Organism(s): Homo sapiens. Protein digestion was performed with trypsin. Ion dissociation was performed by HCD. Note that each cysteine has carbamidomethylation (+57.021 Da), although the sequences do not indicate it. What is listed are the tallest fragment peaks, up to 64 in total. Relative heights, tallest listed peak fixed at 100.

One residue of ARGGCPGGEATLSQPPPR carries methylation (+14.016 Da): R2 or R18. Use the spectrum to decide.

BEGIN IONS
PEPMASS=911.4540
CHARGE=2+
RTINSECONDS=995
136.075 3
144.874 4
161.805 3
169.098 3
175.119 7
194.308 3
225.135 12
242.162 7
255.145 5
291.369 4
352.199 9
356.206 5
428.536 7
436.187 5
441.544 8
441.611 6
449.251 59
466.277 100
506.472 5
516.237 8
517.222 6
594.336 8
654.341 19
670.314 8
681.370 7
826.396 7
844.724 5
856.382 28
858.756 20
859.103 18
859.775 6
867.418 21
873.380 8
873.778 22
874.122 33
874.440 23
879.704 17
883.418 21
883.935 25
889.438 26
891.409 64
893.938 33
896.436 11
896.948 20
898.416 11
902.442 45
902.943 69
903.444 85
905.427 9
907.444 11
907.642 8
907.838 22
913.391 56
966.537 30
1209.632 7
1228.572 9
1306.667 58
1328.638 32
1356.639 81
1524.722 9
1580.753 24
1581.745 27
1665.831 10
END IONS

Putting the modification on R2 matches y4 at 466.277, y13 at 1306.667 and b14 at 1356.639; putting it on R18 does not. The peptide is AR(me)GGCPGGEATLSQPPPR; the site is R2.

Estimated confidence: 0.99
Ion assignments:
466.277 y4
903.444 precursor-NH3 2+ iso1
1356.639 b14
902.943 precursor-NH3 2+
449.251 y4-NH3
1306.667 y13
902.442 precursor-H2O 2+
1328.638 a14
966.537 y9
856.382 b9
1581.745 y16 iso1
1580.753 y16
867.418 y17-NH3 2+
225.135 b2-NH3
1228.572 b13
352.199 y3-NH3
594.336 y5
670.314 b7
516.237 b5
242.162 b2
681.370 y6
1209.632 y12
175.119 y1
356.206 b4
255.145 y2-NH3